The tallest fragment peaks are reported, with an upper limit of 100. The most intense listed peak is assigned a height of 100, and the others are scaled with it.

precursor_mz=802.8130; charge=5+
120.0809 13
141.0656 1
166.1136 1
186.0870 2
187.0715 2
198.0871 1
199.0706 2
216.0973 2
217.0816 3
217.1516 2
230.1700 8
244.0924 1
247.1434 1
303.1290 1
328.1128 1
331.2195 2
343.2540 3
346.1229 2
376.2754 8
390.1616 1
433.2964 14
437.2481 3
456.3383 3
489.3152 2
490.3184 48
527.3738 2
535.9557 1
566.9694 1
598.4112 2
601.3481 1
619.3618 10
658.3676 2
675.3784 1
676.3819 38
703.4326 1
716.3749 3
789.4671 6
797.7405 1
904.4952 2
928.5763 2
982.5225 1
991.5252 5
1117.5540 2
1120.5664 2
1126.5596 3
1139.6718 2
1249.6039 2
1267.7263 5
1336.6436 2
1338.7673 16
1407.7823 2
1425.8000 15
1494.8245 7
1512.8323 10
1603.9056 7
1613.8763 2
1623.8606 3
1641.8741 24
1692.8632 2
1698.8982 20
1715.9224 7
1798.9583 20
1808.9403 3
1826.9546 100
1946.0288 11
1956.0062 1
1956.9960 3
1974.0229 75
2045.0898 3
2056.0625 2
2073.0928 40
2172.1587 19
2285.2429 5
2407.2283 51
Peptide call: [TMT6plex]-LIAASSRPNQASSEGQFVVLSSSQSEESDLGEGGK[TMT6plex]
Confidence in the match: 99%
Chemical formula: C163[13C]8H279N45[15N]2O63 | Protein: DCC-interacting protein 13-alpha (APPL1, Q9UKG1)
Annotation: 120.0809: Imm-F; 186.0870: GQ internal; 187.0715: EG internal; 198.0871: SQ-18 internal; 199.0706: SE-18 internal; 216.0973: SQ internal; 217.0816: SE internal; 217.1516: y2^2+; 230.1700: tag ion; 244.0924: GEG internal; 247.1434: FV internal; 303.1290: SSQ internal; 328.1128: SEE-18 internal; 343.2540: b1; 346.1229: SEE internal; 376.2754: y1; 390.1616: SSSQ internal; 433.2964: y2; 456.3383: b2; 490.3184: y3; 527.3738: b3; 598.4112: b4; 601.3481: y4-18; 619.3618: y4; 658.3676: y5-18; 676.3819: y5; 789.4671: y6; 904.4952: y7; 928.5763: b7; 991.5252: y8; 1120.5664: y9; 1139.6718: b9; 1249.6039: y10; 1267.7263: b10; 1336.6436: y11; 1338.7673: b11; 1407.7823: b12-18; 1425.8000: b12; 1494.8245: b13-18; 1512.8323: b13; 1613.8763: a14; 1623.8606: b14-18; 1641.8741: b14; 1698.8982: b15; 1798.9583: a16; 1808.9403: b16-18; 1826.9546: b16; 1946.0288: a17; 1956.0062: b17-18; 1956.9960: b17-17; 1974.0229: b17; 2045.0898: a18; 2056.0625: b18-17; 2073.0928: b18; 2172.1587: b19; 2285.2429: b20

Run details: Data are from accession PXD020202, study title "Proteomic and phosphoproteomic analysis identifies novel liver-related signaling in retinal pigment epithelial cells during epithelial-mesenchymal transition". This sample is of Homo sapiens origin. The study examines early signaling and protein abundance changes during epithelial-mesenchymal transition of human induced pluripotent stem cell-derived retinal pigment epithelium monolayers. EMT was induced by enzymatic dissociation or by co-treatment with TGF-beta and TNF-alpha, and the proteome and phosphoproteome were measured at 1 hour and 12 hours. Ten samples were multiplexed with TMT 10-plex. Protease for the digest: trypsin. Analysis was carried out on Q Exactive. Fragments with a clear isotope pattern were recalculated as singly charged ions.